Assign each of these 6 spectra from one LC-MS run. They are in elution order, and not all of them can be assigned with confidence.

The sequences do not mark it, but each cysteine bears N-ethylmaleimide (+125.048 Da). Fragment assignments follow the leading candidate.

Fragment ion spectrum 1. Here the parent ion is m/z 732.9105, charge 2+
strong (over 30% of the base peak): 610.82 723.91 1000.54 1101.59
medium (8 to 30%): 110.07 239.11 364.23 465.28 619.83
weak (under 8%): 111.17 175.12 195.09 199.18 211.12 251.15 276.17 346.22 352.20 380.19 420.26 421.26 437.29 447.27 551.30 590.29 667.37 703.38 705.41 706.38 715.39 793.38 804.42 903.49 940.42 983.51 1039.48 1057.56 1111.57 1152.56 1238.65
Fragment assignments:
| m/z | ion |
|---|---|
| 175.12 | y1 |
| 276.17 | y2 |
| 590.29 | y5 |
| 703.38 | y6 |
| 804.42 | y7 |
| 903.49 | y8 |
| 1000.54 | y9 |
| 1101.59 | y10 |
| 551.30 | y10^2 |
| 1238.65 | y11 |
| 619.83 | y11^2 |
| 364.23 | b3 |
| 465.28 | b4 |
| 983.51 | y9-NH3 |
| 610.82 | y11-H2O^2 |
| 667.37 | y12-H2O^2 |
| 346.22 | b3-H2O |
| 447.27 | b4-H2O |
| 199.18 | a2 |
| 437.29 | a4 |
| 723.91 | precursor-H2O^2 |
| 211.12 | int HT-CO |
| 239.11 | int HT |
| 251.15 | int LH |
| 352.20 | int LHT |
| 110.07 | Imm-H |
Ranking:
1) LLHTPVTLANETR (confidence 99%)
Error: -2.2 ppm
Intensity explained: 90%
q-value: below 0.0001
Cleavage: one end was not made by the enzyme

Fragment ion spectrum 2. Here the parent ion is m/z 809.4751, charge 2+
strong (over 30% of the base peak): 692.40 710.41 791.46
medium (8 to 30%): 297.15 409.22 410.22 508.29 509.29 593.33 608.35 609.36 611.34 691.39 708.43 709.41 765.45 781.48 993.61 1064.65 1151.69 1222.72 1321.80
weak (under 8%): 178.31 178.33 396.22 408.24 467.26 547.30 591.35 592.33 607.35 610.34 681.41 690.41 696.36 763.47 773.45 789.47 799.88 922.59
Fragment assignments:
| m/z | ion |
|---|---|
| 922.59 | y8 |
| 993.61 | y9 |
| 1064.65 | y10 |
| 1151.69 | y11 |
| 1222.72 | y12 |
| 1321.80 | y13 |
| 297.15 | b3 |
| 396.22 | b4 |
| 467.26 | b5 |
| 696.36 | b8 |
Ranking:
1) PAQVASAALPRPAQLK (confidence 45%)
2) PAQVASAAIPRPAQLK (confidence 45%)
These differ only by I and L, which have the same mass.

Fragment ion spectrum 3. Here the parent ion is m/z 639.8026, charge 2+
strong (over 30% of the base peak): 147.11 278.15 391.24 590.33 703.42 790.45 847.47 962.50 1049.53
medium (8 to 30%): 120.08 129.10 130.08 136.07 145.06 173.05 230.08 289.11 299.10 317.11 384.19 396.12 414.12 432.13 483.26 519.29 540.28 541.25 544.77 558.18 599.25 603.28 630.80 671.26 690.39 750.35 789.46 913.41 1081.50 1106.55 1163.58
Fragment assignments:
| m/z | ion |
|---|---|
| 147.11 | y1 |
| 278.15 | y2 |
| 391.24 | y3 |
| 519.29 | y4 |
| 590.33 | y5 |
| 703.42 | y6 |
| 790.45 | y7 |
| 847.47 | y8 |
| 962.50 | y9 |
| 1049.53 | y10 |
| 1106.55 | y11 |
| 1163.58 | y12 |
| 173.05 | b2 |
| 230.08 | b3 |
| 317.11 | b4 |
| 432.13 | b5 |
| 129.10 | y1-H2O |
| 130.08 | y1-NH3 |
| 544.77 | y11-H2O^2 |
| 299.10 | b4-H2O |
| 414.12 | b5-H2O |
| 558.18 | b7-H2O |
| 671.26 | b8-H2O |
| 145.06 | a2 |
| 289.11 | a4 |
| 630.80 | precursor-H2O^2 |
Ranking:
1) N(deam)GGSDGSIAQLMK (confidence 99%)
Error: -1.2 ppm
Intensity explained: 78%
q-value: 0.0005

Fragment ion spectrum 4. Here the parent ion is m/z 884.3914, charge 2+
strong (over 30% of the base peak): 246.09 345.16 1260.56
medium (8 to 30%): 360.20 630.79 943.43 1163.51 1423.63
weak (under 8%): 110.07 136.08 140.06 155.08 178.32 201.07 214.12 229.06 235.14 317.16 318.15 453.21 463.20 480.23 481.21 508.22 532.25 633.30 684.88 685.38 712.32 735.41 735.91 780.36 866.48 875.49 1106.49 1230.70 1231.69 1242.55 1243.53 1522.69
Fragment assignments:
| m/z | ion |
|---|---|
| 360.20 | y4 |
| 532.25 | y6 |
| 633.30 | y7 |
| 780.36 | y8 |
| 943.43 | y9 |
| 1106.49 | y10 |
| 1163.51 | y11 |
| 1260.56 | y12 |
| 630.79 | y12^2 |
| 1423.63 | y13 |
| 712.32 | y13^2 |
| 1522.69 | y14 |
| 246.09 | b2 |
| 345.16 | b3 |
| 508.22 | b4 |
| 1242.55 | y12-H2O |
| 1243.53 | y12-NH3 |
| 229.06 | b2-NH3 |
| 317.16 | a3 |
| 480.23 | a4 |
| 155.08 | int PG |
| 214.12 | int NV |
| 318.15 | int YPG |
| 481.21 | int YPGY |
| 136.08 | Imm-Y |
Ranking:
1) MNVYPGYYFTGDGAGR (confidence 99%)
Error: -2.3 ppm
Intensity explained: 88%
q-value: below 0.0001
Cleavage: one end was not made by the enzyme

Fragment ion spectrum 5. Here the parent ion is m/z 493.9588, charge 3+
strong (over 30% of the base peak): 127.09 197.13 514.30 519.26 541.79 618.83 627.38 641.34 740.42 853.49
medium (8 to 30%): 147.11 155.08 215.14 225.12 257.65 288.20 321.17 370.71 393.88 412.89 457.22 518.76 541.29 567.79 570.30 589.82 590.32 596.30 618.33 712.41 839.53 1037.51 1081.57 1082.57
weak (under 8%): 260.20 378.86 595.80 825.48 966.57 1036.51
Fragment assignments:
| m/z | ion |
|---|---|
| 288.20 | y2 |
| 514.30 | y4 |
| 257.65 | y4^2 |
| 627.38 | y5 |
| 839.53 | y7 |
| 457.22 | b4 |
| 570.30 | b5 |
| 641.34 | b6 |
| 321.17 | b6^2 |
| 370.71 | b7^2 |
| 853.49 | b8 |
| 966.57 | b9 |
Ranking:
1) RN(deam)GQLAVLLPELR (confidence 90%)
2) RNGQ(deam)LAVLLPELR (confidence 10%)
The doubt is over which residue is modified.
Error: -1.6 ppm
Intensity explained: 37%
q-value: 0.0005

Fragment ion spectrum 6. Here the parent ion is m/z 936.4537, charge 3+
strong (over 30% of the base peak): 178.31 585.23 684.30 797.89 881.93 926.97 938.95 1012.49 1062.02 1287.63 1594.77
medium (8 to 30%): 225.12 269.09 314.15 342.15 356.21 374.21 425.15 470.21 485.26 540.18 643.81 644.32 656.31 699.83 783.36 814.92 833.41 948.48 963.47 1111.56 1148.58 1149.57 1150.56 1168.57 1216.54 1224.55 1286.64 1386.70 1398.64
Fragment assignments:
| m/z | ion |
|---|---|
| 948.48 | y8 |
| 1168.57 | y10 |
| 1398.64 | y12 |
| 699.83 | y12^2 |
| 1594.77 | y14 |
| 797.89 | y14^2 |
| 833.41 | y15^2 |
| 881.93 | y16^2 |
| 938.95 | y17^2 |
| 1012.49 | y18^2 |
| 1062.02 | y19^2 |
| 342.15 | b2 |
| 470.21 | b3 |
| 585.23 | b4 |
| 684.30 | b5 |
| 783.36 | b6 |
| 314.15 | a2 |
| 656.31 | a5 |
Ranking:
1) CLQDVVFNPAPVTEGYAQTQHHAR as its M+1 isotope (confidence 99%)
Intensity explained: 61%
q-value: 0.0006

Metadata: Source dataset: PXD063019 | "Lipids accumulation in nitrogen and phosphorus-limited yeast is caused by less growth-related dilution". Organisms in this study: Yarrowia lipolytica and Rhodotorula toruloides. Conditions of this sample: strain: IFO0880; material: cells; method: label-free data-dependent acquisition, Orbitrap Fusion Lumos. The enzyme used for digestion was trypsin. How were the ions fragmented? By HCD.